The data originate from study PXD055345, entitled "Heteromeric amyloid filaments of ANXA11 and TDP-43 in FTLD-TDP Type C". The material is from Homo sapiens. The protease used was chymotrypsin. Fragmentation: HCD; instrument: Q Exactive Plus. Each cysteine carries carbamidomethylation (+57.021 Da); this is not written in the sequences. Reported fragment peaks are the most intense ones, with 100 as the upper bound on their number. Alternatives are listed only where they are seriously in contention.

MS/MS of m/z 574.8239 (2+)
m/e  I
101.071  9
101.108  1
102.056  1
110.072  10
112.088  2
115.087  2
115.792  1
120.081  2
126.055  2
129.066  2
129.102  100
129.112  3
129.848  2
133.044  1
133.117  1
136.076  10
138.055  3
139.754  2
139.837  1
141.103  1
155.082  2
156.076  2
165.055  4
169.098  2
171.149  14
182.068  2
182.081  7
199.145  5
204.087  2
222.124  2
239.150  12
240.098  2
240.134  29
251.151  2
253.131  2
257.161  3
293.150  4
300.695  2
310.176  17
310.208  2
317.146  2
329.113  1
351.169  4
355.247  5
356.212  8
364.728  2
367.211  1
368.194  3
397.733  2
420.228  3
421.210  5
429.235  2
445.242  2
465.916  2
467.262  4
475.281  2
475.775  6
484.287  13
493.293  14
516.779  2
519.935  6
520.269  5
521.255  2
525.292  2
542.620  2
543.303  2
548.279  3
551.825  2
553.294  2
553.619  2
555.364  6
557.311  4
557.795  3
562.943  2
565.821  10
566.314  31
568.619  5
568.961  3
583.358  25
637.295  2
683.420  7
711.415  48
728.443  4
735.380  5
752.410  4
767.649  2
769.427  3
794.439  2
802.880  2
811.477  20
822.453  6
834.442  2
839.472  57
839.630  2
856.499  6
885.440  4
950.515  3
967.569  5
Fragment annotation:
- Q immonium, 101.071
- K immonium, 101.108
- E immonium, 102.056
- R-NH3 immonium, 112.088
- R immonium, 129.112
- Y immonium, 136.076
- a2, 171.149
- y1, 182.081
- b2, 199.145
- int(QK), 257.161
- y2-NH3, 293.150
- y2, 310.176
- b3, 355.247
- b6 2+, 356.212
- y3-H2O, 420.228
- y3-NH3, 421.210
- b4-NH3, 467.262
- b8-H2O 2+, 475.281
- b8-NH3 2+, 475.775
- b4, 484.287
- y8-NH3 2+, 516.779
- y8 2+, 525.292
- a5, 555.364
- precursor-H2O 2+, 565.821
- precursor-NH3 2+, 566.314
- b5, 583.358
- a6, 683.420
- b6, 711.415
- a7, 811.477
- b7-NH3, 822.453
- b7, 839.472
- y7, 950.515
- b8, 967.569
Peptide: VVREVQQKY
P(correct): 99%
Other possibilities: n/a
Elemental formula: C51H85N15O15; Monoisotopic mass: 1147.6350 Da; Precursor mass error: -1.5 ppm; Explained intensity: 53%; Source protein: Rho GTPase-activating protein 1 (ARHGAP1, Q07960); Protein positions: 289-297; Protein's organism: Homo sapiens